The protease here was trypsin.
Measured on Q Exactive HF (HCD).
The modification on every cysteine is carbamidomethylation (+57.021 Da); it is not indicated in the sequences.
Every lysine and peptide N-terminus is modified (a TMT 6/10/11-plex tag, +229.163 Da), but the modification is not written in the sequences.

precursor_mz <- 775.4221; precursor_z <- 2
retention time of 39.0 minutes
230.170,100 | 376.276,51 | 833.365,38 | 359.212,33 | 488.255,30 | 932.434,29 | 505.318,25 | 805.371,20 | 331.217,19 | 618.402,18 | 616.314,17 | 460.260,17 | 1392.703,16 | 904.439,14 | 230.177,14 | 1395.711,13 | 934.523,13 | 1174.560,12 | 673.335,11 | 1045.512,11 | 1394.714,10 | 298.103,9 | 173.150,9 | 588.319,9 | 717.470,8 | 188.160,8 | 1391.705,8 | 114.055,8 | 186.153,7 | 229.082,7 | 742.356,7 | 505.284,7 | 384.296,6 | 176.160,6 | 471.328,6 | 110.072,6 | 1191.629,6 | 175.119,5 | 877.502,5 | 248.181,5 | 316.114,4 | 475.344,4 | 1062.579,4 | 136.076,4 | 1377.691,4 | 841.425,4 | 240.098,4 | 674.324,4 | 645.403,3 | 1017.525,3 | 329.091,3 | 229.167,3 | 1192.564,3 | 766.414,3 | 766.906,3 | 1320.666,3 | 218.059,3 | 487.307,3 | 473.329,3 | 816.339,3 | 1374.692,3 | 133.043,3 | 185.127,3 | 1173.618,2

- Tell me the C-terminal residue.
  K, lysine.

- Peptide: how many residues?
  Number of residues: 9.

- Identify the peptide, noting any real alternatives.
  1. EEQGCVIEK, probability 99%

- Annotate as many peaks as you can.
  y1: 376.276
y2: 505.318
y3: 618.402
y4: 717.470
y5: 877.502
y6: 934.523
y7: 1062.579
y8: 1191.629
b1: 359.212
b2: 488.255
b3: 616.314
b4: 673.335
b5: 833.365
b6: 932.434
b7: 1045.512
b8: 1174.560
y2-H2O: 487.307
y8-H2O: 1173.618
b5-NH3: 816.339
a1: 331.217
a2: 460.260
a3: 588.319
a5: 805.371
a6: 904.439
a7: 1017.525
precursor-H2O^2+: 766.414
precursor-NH3^2+: 766.906
int GC: 218.059
C(cam) immonium: 133.043
tag ion: 230.170

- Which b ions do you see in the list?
  b1, b2, b3, b4, b5, b6, b7 and b8.

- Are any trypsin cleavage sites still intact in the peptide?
  No, none.

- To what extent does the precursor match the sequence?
  m/z calculated: 775.4184. Resulting error: +4.7 ppm.